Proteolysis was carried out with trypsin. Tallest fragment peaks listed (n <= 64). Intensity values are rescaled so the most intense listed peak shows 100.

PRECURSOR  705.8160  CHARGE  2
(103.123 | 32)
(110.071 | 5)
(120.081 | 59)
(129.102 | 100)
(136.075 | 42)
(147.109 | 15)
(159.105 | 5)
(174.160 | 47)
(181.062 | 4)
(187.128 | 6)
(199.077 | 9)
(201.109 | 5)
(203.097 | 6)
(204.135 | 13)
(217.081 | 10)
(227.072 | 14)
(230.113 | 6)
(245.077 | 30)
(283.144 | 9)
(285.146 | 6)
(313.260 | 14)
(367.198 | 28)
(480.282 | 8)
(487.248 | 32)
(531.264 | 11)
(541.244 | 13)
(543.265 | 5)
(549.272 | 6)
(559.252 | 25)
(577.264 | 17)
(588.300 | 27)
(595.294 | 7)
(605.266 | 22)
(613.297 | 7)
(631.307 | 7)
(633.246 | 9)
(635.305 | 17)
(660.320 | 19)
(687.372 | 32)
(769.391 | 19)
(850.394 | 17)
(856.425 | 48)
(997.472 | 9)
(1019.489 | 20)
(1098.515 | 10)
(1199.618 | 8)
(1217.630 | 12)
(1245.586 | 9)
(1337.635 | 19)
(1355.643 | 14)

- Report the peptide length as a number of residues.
  Its length is 12 residues.

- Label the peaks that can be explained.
  204.135 is y2 +GK; 367.198 is y3 +Y; 480.282 is y4 +I; 769.391 is y7 +GTM; 856.425 is y8 +S; 1019.489 is y9 +Y; 245.077 is b2 +ED; 129.102 is y1-H2O; 217.081 is a2; 120.081 is imm. F; 136.075 is imm. Y

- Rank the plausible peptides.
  {"EDFYSGTMIYGK": "99%"}

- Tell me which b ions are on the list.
  b2.

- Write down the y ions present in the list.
  y2, y3, y4, y7, y8 and y9.

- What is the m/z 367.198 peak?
  Peak m/z 367.198 -> y3: the last 3 residues (YGK), charge 1+.